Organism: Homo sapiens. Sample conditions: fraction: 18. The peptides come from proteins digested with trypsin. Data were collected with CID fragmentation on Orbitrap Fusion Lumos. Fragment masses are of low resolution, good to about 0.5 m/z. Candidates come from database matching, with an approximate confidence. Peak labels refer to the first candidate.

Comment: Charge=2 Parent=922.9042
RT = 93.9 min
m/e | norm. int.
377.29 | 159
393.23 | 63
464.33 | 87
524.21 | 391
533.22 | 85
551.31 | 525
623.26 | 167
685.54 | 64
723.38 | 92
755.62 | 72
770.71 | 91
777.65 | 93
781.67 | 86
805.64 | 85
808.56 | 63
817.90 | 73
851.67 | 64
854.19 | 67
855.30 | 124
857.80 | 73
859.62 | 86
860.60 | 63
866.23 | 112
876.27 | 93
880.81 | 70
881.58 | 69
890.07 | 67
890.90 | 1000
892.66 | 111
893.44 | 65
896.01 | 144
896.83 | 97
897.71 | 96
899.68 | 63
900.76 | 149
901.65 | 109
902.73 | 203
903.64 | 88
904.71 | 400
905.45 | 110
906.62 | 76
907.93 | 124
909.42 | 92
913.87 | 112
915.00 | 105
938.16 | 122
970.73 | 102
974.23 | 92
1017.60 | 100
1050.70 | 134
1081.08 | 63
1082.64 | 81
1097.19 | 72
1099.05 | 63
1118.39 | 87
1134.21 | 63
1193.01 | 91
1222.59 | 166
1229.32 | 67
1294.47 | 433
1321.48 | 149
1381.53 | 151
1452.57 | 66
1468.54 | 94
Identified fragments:
377.29: y3+
524.21: y4+
623.26: y5+
1294.47: y10+
1381.53: y11+
1452.57: y12+
393.23: b1+
464.33: b2+
551.31: b3+
1222.59: b8+
1321.48: b9+
1468.54: b10+
533.22: b3-H2O+
913.87: precursor-H2O++
Leading candidate: [TMT6plex]-YASPEM[Oxidation]C[Trioxidation]FVFSDR (confidence 85%); else something else (confidence 15%)
Chemical formula: C77[13C]4H118N17[15N]O27S2
Monoisotopic mass: 1843.7960 Da
Precursor error: -1.2 ppm
Explained intensity: 31%
Cleavages seen: 6 of 12
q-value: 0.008
Protein match: Adenylosuccinate lyase (ADSL, P30566)
Organism: Homo sapiens